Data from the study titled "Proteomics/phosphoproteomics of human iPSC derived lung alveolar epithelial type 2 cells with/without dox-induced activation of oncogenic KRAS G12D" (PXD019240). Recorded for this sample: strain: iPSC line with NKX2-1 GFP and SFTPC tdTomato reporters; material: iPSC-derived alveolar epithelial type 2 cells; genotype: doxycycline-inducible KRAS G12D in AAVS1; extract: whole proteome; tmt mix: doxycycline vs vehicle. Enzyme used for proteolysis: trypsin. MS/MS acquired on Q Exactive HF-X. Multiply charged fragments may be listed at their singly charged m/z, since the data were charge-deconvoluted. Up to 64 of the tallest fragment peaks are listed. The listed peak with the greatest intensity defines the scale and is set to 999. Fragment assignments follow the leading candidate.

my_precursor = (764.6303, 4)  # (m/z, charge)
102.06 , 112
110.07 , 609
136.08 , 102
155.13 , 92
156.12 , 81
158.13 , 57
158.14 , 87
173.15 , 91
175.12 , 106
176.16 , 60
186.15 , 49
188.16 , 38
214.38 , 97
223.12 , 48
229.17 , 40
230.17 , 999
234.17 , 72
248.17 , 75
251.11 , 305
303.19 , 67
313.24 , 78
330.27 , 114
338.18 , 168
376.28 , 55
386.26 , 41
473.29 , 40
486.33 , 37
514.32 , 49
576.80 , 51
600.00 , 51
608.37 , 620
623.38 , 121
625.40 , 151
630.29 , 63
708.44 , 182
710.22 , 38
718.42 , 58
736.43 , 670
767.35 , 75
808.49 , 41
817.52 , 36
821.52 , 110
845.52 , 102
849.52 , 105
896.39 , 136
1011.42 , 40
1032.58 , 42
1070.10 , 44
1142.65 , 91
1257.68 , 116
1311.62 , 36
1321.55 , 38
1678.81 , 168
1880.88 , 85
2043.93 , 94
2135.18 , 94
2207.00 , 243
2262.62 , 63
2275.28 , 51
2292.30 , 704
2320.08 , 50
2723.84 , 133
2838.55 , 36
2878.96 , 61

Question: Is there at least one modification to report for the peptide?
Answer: The answer is yes: acetylation on the N-terminus, a TMT 6/10/11-plex tag on K3 and a TMT 6/10/11-plex tag on K10.

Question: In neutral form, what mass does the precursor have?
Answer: (m/z − 1.00728) × 4 = 3054.492 Da.

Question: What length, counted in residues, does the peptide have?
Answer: 19 residues.

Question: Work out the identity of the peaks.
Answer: 175.12 -> y1, 338.18 -> y2, 630.29 -> y4, 767.35 -> y5, 896.39 -> y6, 1011.42 -> y7, 1321.55 -> y9, 1678.81 -> y10, 1880.88 -> y12, 2043.93 -> y13, 2207.00 -> y14, 2320.08 -> y15, 251.11 -> b2, 608.37 -> b3, 736.43 -> b4, 849.52 -> b5, 718.42 -> b4-H2O, 223.12 -> a2, 708.44 -> a4, 821.52 -> a5, 473.29 -> internal-DK[TMT6plex], 486.33 -> internal-K[TMT6plex]Q, 623.38 -> internal-HK[TMT6plex]Q, 102.06 -> immonium E, 110.07 -> immonium H, 136.08 -> immonium Y, 230.17 -> cleaved tag

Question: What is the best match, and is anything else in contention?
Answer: [Acetyl]-AHK[TMT6plex]QIYYSDK[TMT6plex]YFDEHYEYR
ID confidence: secure

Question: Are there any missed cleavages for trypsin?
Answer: 2; cleavage was missed after K3 and K10.

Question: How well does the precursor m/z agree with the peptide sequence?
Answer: Calculated m/z 764.6302 implies an error of +0.1 ppm.